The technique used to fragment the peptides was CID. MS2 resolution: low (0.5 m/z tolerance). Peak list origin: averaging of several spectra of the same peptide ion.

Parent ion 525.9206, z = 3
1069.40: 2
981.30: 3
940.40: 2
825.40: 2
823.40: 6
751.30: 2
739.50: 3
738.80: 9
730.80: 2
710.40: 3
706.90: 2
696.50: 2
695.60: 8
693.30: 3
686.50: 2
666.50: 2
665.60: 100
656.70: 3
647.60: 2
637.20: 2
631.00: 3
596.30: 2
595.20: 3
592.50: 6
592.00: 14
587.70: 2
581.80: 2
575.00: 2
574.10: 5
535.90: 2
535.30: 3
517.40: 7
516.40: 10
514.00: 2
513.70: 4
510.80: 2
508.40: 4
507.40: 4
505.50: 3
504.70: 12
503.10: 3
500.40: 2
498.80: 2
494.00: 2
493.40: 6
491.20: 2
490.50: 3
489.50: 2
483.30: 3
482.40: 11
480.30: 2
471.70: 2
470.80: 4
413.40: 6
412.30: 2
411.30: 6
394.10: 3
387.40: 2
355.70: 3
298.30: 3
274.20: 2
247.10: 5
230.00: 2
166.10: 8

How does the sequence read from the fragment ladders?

For the precursor at m/z 525.9206 in charge state 3+, the neutral mass is 1574.740 Da.

y series (read from the C-terminus; start 19.018, water plus a proton):
y2 274.20: +255.18 = maybe R + V; order not shown
y3 411.30: +137.10 = H
y4 482.40: +71.10 = A
y6 710.40: +228.00 = maybe D + L/I, or E + V, or M + P, or N + N; order not shown
y7 825.40: +115.00 = D
y8 940.40: +115.00 = D
y9 1069.40: +129.00 = E
Remaining mass between the last y ion and MH+: 506.35 = a stretch of undetermined residues

From the N-terminus, the b series, with one proton (1.007) as its origin:
b2 247.10: +246.09 = maybe D + M, or F + V, or M(+15.99) + V; order not shown
b3 394.10: +147.00 = F
b4 507.40: +113.30 = L/I
b6 751.30: +243.90 = maybe D + E, or F + P, or L/I + M, or M(+15.99) + P; order not shown
b8 981.30: +230.00 = maybe D + D, or E + T, or M + V; order not shown

b 981.30 plus y 710.40 differs from the neutral mass plus two protons by 114.95 = D
b 981.30 plus y 482.40 differs from the neutral mass plus two protons by 113.05 = L/I

These singly charged ions give only part of the sequence: (246.09 Da)FLEDDDLAH(255.18 Da). L stands for leucine or isoleucine, which have the same mass.

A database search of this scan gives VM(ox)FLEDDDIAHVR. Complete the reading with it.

246.09: VM(ox), 246.104 by calculation
255.18: VR, 255.170 by calculation
Calculated mass 1574.740 Da; observed 1574.740 Da.

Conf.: confident
Marked peaks: 665.60 is y11++ | 592.00 is y10++ | 482.40 is y4+ | 738.80 is y12++ | 413.40 is y7++ | 411.30 is y3+ | 247.10 is b2+ | 507.40 is b4+ | 470.80 is y8++ | 535.30 is y9++ | 394.10 is b3+ | 355.70 is y6++ | 981.30 is b8+ | 483.30 is y4+ 13C | 710.40 is y6+ | 825.40 is y7+ | 412.30 is y3+ 13C | 274.20 is y2+ | 1069.40 is y9+ | 940.40 is y8+ | 751.30 is b6+